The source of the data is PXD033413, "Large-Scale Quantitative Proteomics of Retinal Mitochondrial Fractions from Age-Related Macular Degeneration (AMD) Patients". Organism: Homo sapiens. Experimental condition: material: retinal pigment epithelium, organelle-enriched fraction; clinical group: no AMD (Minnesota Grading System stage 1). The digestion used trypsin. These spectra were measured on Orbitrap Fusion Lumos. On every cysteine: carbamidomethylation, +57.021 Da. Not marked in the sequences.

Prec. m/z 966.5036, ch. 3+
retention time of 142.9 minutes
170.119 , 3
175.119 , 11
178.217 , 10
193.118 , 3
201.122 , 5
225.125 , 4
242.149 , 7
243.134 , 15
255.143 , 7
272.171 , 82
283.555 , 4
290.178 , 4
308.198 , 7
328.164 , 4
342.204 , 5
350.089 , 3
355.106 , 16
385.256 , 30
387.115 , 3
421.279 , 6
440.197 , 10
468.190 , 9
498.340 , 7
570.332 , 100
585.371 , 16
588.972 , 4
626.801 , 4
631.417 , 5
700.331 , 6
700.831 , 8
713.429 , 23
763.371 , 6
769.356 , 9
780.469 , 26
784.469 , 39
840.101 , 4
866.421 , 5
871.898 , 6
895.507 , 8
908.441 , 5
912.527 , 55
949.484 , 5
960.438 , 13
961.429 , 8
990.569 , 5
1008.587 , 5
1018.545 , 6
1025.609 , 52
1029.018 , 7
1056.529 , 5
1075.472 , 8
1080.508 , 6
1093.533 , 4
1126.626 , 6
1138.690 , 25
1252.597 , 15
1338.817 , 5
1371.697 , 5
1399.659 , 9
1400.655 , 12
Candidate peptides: {"IEVSQSHPAMTAFCSLLLQAQSLLPR": "very strong, 99%"}
Matched intensity: 61% | Bonds covered: 17 of 25 | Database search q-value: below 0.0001 | Source protein: Receptor for retinol uptake STRA6 (STRA6, Q9BX79) | Protein positions: 572-597 | Taxon: Homo sapiens | Precursor neutral mass: 2896.489 Da | Residues the ladder does not order: I1-E2, S4-A9, T11-A12, S15-L16
Labelled peaks:
y2 272.171
y8 912.527
y9 1025.609
y7 784.469
y3 385.256
y10 1138.690
y6 713.429
y5 585.371
b2 243.134
b12 1252.597
b13 isotope 1400.655
y1 175.119
b13 1399.659
y8-NH3 895.507
b13^2+ isotope 700.831
y4 498.340
int(LQ) 242.149
y2-NH3 255.143
b10 1080.508
b16-NH3^2+ 871.898
b7-H2O 763.371
b13^2+ 700.331
b3 342.204
int(SL) 201.122
b9 949.484
y9-NH3 1008.587
y12 1338.817
b12^2+ 626.801
int(QAQ) 328.164
b2-H2O 225.125